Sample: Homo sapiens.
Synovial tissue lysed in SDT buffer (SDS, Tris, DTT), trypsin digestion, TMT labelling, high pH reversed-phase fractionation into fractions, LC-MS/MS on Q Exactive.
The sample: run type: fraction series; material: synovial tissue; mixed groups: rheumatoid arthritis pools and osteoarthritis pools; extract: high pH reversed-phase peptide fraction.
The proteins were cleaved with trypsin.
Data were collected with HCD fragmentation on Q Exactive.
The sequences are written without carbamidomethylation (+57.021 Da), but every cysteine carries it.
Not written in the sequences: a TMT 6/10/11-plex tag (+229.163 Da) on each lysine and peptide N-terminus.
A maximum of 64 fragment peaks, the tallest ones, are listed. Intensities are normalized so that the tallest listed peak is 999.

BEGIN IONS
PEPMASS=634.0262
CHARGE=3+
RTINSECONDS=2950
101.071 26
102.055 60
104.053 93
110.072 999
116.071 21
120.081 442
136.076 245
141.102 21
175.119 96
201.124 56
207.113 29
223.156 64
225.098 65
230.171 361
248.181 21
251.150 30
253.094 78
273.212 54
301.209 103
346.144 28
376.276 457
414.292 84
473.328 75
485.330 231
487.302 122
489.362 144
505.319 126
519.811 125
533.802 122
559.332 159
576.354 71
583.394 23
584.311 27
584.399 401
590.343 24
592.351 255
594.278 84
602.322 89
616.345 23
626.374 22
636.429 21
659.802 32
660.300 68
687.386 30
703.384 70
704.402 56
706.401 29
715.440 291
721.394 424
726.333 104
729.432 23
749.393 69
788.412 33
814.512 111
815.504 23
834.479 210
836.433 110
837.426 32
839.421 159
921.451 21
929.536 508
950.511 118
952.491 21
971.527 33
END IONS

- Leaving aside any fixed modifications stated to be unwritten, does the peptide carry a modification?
  Modifications to report: none.

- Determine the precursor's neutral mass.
  1899.057 Da, which is the difference m/z − 1.00728 multiplied by 3.

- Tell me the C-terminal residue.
  Lysine, K.

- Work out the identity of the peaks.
  y1 +K = 376.276; y2 +E = 505.319; y3 +S = 592.351; y4 +E = 721.394; y5 +L = 834.479; b1 +A = 301.209; b2 +L = 414.292; b3 +A = 485.330; b4 +V = 584.399; b5 +M = 715.440; b6 +V = 814.512; b7 +D = 929.536; b8++ +H = 533.802; b9++ +L = 590.343; y4-H2O = 703.384; y8-H2O++ = 584.311; a1 = 273.212; internal-HL-CO = 223.156; internal-DH-CO = 225.098; internal-HL = 251.150; internal-DH = 253.094; internal-MVD = 346.144; immonium E = 102.055; immonium M = 104.053; immonium H = 110.072; whole tag = 230.171

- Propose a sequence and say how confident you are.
  ALAVMVDHLESEK
Assignment confidence: confident

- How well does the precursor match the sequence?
  The m/z calculates to 634.0253, so the error is +1.4 ppm.